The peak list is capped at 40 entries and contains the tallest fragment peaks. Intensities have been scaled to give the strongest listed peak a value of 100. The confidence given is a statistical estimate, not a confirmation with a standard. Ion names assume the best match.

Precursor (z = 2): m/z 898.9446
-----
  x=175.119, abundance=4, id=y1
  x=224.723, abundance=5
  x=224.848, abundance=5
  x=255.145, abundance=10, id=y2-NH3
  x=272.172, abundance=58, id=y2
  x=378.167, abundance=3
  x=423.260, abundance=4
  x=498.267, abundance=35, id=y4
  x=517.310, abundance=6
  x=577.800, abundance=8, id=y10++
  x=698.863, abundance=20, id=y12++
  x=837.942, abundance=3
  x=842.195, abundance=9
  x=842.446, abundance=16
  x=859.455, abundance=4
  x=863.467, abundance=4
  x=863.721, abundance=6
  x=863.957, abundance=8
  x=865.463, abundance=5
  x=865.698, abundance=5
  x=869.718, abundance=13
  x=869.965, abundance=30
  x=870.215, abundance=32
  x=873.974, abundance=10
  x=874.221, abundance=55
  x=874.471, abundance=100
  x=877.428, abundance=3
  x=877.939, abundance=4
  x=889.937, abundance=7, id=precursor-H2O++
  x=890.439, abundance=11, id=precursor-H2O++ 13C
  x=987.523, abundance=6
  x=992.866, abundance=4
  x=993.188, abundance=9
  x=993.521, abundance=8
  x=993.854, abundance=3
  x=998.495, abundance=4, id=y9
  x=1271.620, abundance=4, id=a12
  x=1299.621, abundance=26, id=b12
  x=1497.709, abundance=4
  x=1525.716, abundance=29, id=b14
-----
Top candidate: [Acetyl]-AATDLERVSNAEPEPR
Conf.: 0.90
Runners-up: none close
Elemental formula: C74H121N23O29
Precursor error: +2.6 ppm
Matched intensity: 37%
Bond coverage: 6 of 15
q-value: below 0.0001
Observed mass: 1795.875 Da

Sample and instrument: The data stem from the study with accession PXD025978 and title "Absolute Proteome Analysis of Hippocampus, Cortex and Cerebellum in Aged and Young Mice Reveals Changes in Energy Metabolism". Taxon: Mus musculus. Sample details: strain: C57BL/10J; extract: SDS lysate, MED FASP LysC and trypsin digest. The digestion used trypsin. Spectra were acquired by HCD fragmentation; the instrument was Q Exactive HF.